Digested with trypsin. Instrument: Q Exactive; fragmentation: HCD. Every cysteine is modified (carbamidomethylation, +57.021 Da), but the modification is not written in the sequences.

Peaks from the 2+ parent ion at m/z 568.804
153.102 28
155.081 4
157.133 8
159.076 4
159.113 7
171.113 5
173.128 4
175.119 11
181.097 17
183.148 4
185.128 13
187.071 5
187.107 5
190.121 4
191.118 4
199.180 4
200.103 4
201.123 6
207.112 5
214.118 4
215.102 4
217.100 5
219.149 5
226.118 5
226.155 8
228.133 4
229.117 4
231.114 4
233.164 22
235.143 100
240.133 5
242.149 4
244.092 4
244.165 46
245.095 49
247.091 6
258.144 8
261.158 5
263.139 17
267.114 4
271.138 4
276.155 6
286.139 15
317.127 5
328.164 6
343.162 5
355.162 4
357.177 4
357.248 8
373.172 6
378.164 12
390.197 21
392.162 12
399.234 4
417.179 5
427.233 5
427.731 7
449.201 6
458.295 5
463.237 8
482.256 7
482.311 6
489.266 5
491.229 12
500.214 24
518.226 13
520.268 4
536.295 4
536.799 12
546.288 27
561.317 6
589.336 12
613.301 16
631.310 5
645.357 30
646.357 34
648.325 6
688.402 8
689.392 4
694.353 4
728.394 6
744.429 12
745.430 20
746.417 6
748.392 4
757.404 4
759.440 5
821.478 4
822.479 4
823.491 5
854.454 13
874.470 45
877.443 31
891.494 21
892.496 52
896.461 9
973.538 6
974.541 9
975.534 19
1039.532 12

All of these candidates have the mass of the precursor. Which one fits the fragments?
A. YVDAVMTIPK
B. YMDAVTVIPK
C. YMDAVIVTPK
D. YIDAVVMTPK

A.

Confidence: almost certain, 99%
Interpreted peaks:
226.155,y(2)-18
235.143,a(2)
244.165,y(2)
263.139,b(2)
286.139,int(VDA)
357.248,y(3)
378.164,b(3)
417.179,int(DAVM)
449.201,b(4)
458.295,y(4)
589.336,y(5)
688.402,y(6)
759.440,y(7)
874.470,y(8)
973.538,y(9)